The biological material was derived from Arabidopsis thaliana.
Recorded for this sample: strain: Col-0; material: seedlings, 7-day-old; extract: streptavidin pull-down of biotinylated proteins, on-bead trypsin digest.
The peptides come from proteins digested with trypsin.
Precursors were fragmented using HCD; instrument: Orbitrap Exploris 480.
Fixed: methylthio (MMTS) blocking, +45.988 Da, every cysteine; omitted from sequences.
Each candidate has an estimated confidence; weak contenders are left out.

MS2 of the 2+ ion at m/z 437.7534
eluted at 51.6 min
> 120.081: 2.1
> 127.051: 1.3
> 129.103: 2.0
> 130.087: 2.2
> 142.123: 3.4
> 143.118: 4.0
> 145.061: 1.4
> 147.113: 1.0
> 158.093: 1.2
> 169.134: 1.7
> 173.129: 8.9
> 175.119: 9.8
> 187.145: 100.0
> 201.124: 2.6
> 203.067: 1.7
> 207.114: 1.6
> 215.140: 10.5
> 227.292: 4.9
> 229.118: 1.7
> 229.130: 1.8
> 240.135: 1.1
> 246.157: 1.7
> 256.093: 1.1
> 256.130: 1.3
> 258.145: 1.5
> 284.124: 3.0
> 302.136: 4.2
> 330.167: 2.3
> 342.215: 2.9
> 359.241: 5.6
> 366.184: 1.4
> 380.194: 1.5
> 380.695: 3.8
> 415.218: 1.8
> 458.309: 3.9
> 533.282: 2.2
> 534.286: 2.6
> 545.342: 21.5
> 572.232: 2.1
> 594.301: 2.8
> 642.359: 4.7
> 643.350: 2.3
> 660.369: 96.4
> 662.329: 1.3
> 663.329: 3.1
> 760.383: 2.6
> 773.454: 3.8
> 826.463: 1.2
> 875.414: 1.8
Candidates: {"TIDSVLAR": "firm, 99%"}
Calculated mass: 873.4920 Da; Backbone bonds with an ion: 7 of 7; Observed mass: 873.492 Da; Order not fixed by the main ion series: none
Peak identities: 158.093 is y1-NH3 | 175.119 is y1 | 187.145 is a2 | 201.124 is internal ID-CO | 203.067 is internal DS | 215.140 is b2 | 229.118 is internal ID | 229.130 is y2-NH3 | 246.157 is y2 | 284.124 is internal DSV-H2O | 302.136 is internal DSV | 330.167 is b3 | 342.215 is y3-NH3 | 359.241 is y3 | 415.218 is internal IDSV | 458.309 is y4 | 545.342 is y5 | 642.359 is y6-H2O | 660.369 is y6 | 773.454 is y7